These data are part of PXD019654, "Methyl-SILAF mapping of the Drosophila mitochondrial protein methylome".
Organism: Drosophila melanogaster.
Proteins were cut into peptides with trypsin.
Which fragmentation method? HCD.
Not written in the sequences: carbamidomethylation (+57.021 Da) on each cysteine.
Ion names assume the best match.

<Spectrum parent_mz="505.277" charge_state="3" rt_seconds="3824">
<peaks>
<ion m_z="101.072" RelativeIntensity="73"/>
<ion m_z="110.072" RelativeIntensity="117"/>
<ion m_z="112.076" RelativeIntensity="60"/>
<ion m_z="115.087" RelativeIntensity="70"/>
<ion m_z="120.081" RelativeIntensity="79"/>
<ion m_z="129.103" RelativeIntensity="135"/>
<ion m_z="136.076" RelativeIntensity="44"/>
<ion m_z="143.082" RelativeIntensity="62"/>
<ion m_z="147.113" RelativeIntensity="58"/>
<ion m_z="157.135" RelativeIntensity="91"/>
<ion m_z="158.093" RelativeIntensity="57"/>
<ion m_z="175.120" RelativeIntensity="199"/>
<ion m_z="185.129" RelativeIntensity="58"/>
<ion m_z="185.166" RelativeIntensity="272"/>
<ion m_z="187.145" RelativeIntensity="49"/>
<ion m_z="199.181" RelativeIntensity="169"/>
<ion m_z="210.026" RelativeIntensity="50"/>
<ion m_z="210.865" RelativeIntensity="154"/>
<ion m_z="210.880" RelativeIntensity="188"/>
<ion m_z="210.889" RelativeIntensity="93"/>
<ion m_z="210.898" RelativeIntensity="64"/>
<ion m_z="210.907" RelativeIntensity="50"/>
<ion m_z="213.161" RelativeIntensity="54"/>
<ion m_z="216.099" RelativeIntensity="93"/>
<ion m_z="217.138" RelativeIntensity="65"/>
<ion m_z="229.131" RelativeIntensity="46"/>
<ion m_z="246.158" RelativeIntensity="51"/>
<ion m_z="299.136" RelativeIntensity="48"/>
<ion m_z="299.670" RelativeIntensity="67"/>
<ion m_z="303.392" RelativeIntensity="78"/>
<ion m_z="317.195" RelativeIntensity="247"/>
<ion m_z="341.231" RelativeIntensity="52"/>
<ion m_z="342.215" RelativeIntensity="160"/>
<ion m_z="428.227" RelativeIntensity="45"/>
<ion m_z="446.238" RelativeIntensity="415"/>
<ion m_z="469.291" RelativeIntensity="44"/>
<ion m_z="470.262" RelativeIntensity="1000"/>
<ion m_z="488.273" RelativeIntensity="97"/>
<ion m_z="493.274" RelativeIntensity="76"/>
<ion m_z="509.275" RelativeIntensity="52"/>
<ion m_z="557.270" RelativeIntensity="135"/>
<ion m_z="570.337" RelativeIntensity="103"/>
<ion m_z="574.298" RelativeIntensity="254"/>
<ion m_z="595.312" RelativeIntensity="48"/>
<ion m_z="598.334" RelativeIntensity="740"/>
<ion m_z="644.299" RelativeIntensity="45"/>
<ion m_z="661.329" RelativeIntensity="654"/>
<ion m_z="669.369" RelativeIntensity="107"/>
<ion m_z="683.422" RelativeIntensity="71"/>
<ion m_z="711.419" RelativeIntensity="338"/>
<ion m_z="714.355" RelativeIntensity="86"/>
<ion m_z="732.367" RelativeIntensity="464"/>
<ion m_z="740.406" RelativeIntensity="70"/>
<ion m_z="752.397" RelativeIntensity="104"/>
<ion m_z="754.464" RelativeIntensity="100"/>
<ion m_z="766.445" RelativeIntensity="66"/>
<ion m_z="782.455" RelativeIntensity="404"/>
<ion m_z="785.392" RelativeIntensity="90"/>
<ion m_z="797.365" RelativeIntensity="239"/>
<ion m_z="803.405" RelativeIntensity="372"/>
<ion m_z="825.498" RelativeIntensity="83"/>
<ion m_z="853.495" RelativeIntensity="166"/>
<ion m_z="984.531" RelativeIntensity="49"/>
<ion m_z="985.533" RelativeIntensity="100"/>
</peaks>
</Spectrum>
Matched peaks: y1 at 175.120, y2 at 246.158, y3 at 317.195, y4 at 446.238, y5 at 574.298, y6 at 661.329, y7 at 732.367, y8 at 803.405, b2 at 185.129, b3 at 341.231, b4 at 469.291, b5 at 598.334, b5++ at 299.670, b6 at 711.419, b7 at 782.455, b8 at 853.495, y1-NH3 at 158.093, y2-NH3 at 229.131, y4-H2O at 428.227, y5-NH3 at 557.270, y6-NH3 at 644.299, y7-H2O at 714.355, y8-H2O at 785.392, a2 at 157.135, a5 at 570.337, a6 at 683.422, a7 at 754.464, a8 at 825.498, internal AA-CO at 115.087, internal AA at 143.082, internal SQ at 216.099, imm Q at 101.072
Best match: ALRQEIAASQEAAR [99%]
Modified residues: none; Calculated mass: 1512.8009 Da; Share of listed intensity explained: 59%; Bonds covered: 12 of 13; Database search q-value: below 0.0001; Source protein: Mitochondrial import inner membrane translocase subunit Tim16 (blp, Q9VF08); Residues: 23-36; Measured neutral mass: 1512.809 Da; Order not fixed by the main ion series: A1-L2